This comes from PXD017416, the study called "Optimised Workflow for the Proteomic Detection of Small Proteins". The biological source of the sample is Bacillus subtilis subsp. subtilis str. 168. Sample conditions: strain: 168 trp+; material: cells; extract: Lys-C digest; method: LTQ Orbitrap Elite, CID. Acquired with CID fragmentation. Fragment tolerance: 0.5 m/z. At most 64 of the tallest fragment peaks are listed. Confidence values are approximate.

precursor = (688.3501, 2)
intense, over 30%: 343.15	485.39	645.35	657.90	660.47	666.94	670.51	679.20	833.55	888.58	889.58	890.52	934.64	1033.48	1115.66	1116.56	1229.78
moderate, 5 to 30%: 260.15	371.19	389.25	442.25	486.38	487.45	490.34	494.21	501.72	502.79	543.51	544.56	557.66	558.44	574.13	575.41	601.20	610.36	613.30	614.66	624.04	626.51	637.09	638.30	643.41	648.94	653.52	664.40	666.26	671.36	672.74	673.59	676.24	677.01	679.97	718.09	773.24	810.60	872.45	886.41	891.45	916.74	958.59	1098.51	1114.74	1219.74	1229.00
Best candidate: (carb)-IGEVTDDLTEIK (probable, 90%)
Chemical formula: C58H98N14O24 | Precursor error: -1.6 ppm | Intensity explained: 30% | Backbone bonds with an ion: 9 of 11 | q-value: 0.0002 | Protein: Putative efflux system component YknX (yknX, O31710) | Residues: 341-352 | Species: Bacillus subtilis
What each peak is:
- y2, 260.15
- b3, 343.15
- y3-H2O, 371.19
- y3, 389.25
- b4, 442.25
- y4, 490.34
- b5, 543.51
- y11++, 610.36
- precursor-H2O++, 679.20
- b7, 773.24
- y7, 833.55
- b8, 886.41
- y8, 934.64
- y9, 1033.48
- b10-H2O, 1098.51
- y11, 1219.74
- b11, 1229.78